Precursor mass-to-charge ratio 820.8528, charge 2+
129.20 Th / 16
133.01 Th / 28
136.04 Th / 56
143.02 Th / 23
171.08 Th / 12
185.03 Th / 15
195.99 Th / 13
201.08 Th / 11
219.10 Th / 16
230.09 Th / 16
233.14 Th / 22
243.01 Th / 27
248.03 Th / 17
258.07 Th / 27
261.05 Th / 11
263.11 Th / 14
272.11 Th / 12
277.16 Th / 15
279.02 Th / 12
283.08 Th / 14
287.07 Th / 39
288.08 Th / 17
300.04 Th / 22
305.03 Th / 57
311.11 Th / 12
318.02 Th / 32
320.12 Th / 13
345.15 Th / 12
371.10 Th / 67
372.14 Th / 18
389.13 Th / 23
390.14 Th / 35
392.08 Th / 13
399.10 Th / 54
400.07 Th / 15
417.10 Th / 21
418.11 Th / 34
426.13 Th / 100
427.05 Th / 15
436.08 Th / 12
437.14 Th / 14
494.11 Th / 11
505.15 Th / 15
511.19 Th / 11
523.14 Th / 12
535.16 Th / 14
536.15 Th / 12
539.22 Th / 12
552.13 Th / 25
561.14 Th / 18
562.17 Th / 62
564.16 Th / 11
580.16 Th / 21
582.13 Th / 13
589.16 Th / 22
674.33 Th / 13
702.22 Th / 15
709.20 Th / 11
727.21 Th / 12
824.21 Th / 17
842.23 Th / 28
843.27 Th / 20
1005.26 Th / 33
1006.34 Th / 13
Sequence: EMGVYFDYIC(+57.02)SGLS - 0.99
Mods: carbamidomethylation on C10
Elemental formula: C73H105N15O24S2
Calculated mass: 1639.6898 Da
Precursor mass error: +0.7 ppm
Cleavages seen: 9 of 13
Protein match: Allophycocyanin, beta subunit (Tery_3649, Q10YG1)
Position in protein: 148-161
Residues the ladder does not order: E1-M2, C10-G12, L13-S14
Marked peaks: 562.17 b5-18, 136.04 immonium Y, 399.10 b4-18, 1005.26 b8, 318.02 b3, 842.23 b7, 243.01 b2-18, 258.07 y3-18, 552.13 a5, 389.13 a4, 300.04 b3-18, 580.16 b5, 417.10 b4, 824.21 b7-18, 219.10 y2, 400.07 b4-18 M+1, 505.15 y5-18, 1006.34 b8 M+1, 727.21 b6, 523.14 y5, 345.15 y4-18, 261.05 b2, 201.08 y2-18, 709.20 b6-18

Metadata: Species of origin: Trichodesmium erythraeum IMS101. The sample: strain: IMS101. Protease: trypsin. Mass spectrometer: Orbitrap Fusion. Fragment tolerance: 0.5 m/z.